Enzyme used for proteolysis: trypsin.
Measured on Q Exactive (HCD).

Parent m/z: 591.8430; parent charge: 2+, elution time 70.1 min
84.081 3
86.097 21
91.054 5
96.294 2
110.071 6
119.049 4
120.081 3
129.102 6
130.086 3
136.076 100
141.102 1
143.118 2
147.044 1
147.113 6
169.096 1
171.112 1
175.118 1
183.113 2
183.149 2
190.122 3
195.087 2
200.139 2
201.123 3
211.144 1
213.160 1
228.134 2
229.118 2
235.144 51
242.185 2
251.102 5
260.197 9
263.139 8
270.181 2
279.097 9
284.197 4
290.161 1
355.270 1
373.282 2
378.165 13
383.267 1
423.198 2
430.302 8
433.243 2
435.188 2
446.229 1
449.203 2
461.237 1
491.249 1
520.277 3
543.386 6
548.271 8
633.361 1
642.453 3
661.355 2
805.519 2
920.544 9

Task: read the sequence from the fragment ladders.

Precursor at m/z 591.8430 and 2+, hence neutral mass 1181.671 Da.

We read the y series from the C-terminus, starting from water plus a proton (19.018):
y1 147.113: +128.095 = K
y2 260.197: +113.084 = L/I
y3 373.282: +113.085 = L/I
y4 430.302: +57.020 = G
y5 543.386: +113.084 = L/I
y6 642.453: +99.067 = V
y7 805.519: +163.066 = Y
y8 920.544: +115.025 = D
MH+ exceeds the last y ion by 262.13, corresponding to possibly V + Y (order not shown)

b ions read from the N-terminal end; the starting point is a proton (1.007):
b2 263.139: +262.132 = possibly V + Y (order not shown)
b3 378.165: +115.026 = D

Reading, N- to C-terminus: <gap 262.132>DYVLGLLK (unresolved stretches are given as masses). I and L are not distinguished.

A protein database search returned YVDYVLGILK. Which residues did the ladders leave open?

Gap 262.132 -> YV (262.132)
Calculated mass 1181.670 Da; observed 1181.671 Da.

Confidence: firm, 99%
Explained peaks:
84.08 immonium K-17
86.10 immonium L/I
129.10 y(1)-18
130.09 y(1)-17
136.08 immonium Y
143.12 internal LG-28
147.11 y(1)
171.11 internal LG
213.16 internal VL
235.14 a(2)
242.19 y(2)-18
251.10 internal DY-28
260.20 y(2)
263.14 b(2)
270.18 internal VLG
279.10 internal DY
284.20 internal LGI
355.27 y(3)-18
373.28 y(3)
378.17 b(3)
383.27 internal VLGI
430.30 y(4)
433.24 internal YVLG
491.25 internal DYVL
543.39 y(5)
642.45 y(6)
805.52 y(7)
920.54 y(8)